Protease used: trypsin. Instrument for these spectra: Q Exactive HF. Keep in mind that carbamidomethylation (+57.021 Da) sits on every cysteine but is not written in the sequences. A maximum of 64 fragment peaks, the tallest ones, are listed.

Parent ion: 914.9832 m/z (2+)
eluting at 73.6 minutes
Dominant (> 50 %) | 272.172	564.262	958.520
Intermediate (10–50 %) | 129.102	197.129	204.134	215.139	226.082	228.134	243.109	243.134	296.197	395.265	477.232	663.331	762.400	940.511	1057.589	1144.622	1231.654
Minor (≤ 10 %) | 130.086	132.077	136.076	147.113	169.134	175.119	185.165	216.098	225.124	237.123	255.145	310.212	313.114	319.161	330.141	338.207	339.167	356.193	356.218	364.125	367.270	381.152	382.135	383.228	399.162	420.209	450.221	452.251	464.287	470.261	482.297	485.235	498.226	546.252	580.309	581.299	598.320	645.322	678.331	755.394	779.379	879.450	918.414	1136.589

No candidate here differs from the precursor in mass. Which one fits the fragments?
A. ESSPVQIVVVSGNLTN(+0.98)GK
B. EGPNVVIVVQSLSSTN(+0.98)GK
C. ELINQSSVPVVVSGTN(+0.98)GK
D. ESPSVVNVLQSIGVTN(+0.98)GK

Best fit: C

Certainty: 0.99
Fragment matches:
- 958.520: y10
- 564.262: y6
- 215.139: a2
- 243.134: b2
- 663.331: y7
- 296.197: int. VPV
- 243.109: int. NQ
- 762.400: y8
- 197.129: int. VP
- 477.232: y5
- 129.102: y1-H2O
- 1231.654: y13
- 228.134: int. IN
- 204.134: y2
- 395.265: int. VPVV
- 1144.622: y12
- 1057.589: y11
- 940.511: y10-H2O
- 169.134: int. VP-CO
- 225.124: b2-H2O
- 580.309: b5-H2O
- 546.252: y6-H2O
- 338.207: b3-H2O
- 319.161: y3
- 330.141: int. NQS
- 356.193: int. INQ
- 482.297: int. PVVVS
- 147.113: y1
- 452.251: b4-H2O
- 470.261: b4
- 420.209: y4
- 356.218: b3
- 581.299: b5-NH3
- 383.228: int. SVPV
- 216.098: int. QS
- 598.320: b5
- 130.086: y1-NH3
- 645.322: y7-H2O